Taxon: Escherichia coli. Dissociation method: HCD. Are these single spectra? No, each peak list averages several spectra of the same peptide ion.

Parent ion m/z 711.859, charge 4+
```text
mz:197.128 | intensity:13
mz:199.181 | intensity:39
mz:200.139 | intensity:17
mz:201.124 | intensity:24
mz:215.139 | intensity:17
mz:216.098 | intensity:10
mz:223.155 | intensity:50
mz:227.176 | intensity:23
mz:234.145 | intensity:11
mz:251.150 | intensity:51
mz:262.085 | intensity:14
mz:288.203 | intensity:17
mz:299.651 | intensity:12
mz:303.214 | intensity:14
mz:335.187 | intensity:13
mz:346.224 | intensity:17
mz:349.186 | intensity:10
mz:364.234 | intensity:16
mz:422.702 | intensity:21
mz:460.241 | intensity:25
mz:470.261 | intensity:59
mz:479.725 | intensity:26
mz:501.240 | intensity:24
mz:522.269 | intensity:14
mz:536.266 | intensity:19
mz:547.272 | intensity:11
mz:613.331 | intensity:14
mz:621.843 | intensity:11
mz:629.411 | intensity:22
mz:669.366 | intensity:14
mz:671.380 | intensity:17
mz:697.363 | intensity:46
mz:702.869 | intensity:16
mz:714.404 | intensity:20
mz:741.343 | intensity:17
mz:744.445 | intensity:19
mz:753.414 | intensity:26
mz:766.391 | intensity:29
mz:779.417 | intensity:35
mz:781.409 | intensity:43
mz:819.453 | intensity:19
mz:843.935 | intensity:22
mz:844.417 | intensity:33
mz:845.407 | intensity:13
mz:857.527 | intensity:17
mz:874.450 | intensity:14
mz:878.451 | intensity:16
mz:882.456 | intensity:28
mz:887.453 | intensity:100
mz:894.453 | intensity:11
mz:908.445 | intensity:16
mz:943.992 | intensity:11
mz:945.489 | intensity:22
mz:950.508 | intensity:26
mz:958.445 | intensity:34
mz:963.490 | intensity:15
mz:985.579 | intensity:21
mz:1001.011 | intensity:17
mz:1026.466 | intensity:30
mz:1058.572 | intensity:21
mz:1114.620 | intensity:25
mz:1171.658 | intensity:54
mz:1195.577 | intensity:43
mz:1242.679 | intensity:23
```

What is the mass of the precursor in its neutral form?
First m/z − 1.00728, then × 4: 2843.407 Da.

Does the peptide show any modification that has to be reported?
Yes. Mods: oxidation on M7.

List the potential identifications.
- TNREPVM(+15.99)NLSESEVQEQLDNLVKR (almost certain, 99%)

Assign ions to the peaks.
303.214 = y2, 629.411 = y5, 744.445 = y6, 857.527 = y7, 985.579 = y8, 1114.620 = y9, 1242.679 = y10, 621.843 = y10 2+, 671.380 = y11 2+, 779.417 = y13 2+, 843.935 = y14 2+, 887.453 = y15 2+, 943.992 = y16 2+, 1001.011 = y17 2+, 216.098 = b2, 501.240 = b4, 299.651 = b5 2+, 697.363 = b6, 349.186 = b6 2+, 422.702 = b7 2+, 958.445 = b8, 479.725 = b8 2+, 536.266 = b9 2+, 613.331 = y10-NH3 2+, 878.451 = y15-H2O 2+, 894.453 = b8-CH4SO, 669.366 = a6, 197.128 = int. PV, 201.124 = int. LS, 262.085 = int. M(+15.99)N